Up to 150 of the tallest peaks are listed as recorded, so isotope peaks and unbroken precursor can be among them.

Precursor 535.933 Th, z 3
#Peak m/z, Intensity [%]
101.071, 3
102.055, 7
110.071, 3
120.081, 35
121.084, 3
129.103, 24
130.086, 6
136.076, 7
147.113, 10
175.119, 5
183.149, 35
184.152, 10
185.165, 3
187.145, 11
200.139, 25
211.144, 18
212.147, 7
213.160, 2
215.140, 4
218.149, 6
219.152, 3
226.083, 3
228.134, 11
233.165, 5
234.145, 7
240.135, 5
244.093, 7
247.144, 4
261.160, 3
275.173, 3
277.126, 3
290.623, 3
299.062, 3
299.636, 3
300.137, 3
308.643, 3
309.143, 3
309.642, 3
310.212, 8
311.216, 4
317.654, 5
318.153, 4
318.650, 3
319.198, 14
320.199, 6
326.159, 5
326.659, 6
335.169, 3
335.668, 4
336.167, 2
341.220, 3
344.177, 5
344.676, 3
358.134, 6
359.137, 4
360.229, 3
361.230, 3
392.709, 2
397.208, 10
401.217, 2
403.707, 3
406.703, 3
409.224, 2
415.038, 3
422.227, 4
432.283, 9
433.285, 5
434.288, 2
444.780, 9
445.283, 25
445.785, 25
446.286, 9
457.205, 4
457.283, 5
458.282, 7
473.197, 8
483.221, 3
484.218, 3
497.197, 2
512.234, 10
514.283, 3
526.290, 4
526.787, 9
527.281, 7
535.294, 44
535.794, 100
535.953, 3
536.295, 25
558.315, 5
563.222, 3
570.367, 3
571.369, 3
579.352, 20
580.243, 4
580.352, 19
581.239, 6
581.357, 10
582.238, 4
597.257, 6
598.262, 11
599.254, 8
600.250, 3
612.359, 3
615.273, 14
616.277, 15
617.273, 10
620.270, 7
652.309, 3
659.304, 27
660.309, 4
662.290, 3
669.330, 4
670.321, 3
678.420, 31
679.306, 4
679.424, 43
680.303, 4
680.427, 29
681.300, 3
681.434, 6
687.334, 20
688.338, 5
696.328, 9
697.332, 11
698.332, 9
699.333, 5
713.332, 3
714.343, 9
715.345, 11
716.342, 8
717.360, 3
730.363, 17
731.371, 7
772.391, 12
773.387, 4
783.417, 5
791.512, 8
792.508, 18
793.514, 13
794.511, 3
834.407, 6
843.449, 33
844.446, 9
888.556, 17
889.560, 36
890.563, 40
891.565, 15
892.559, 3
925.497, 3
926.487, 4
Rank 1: TIKDNDFLFDYSK - 0.99
Modifications: none
Monoisotopic mass: 1604.7722 Da
Share of listed intensity explained: 15%
Cleavages seen: 8 of 12
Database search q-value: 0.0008
Species: Cellulophaga lytica
Order taken from the database: T1-I2, K3-D6
Ion assignments:
120.081 → F immonium
121.084 → F immonium isotope
129.103 → y_1-H2O
130.086 → y_1-NH3
136.076 → Y immonium
147.113 → y_1
187.145 → a_2
215.140 → b_2
234.145 → y_2
397.208 → y_3
512.234 → y_4
659.304 → y_5
660.309 → y_5 isotope
687.334 → b_6
688.338 → b_6 isotope
696.328 → y_11 2+
772.391 → y_6
834.407 → b_7

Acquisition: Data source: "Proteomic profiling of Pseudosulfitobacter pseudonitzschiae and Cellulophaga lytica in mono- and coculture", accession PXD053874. Species listed for the study: Cellulophaga lytica and Pseudosulfitobacter pseudonitzschiae. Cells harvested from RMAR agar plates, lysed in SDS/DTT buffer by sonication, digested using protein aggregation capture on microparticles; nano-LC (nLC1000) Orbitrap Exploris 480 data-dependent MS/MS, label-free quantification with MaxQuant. Experimental condition: material: cells from agar colonies; medium: RMAR agar (1.2% agar). Enzyme: trypsin. Fragmentation by HCD; spectra measured on Orbitrap Exploris 480.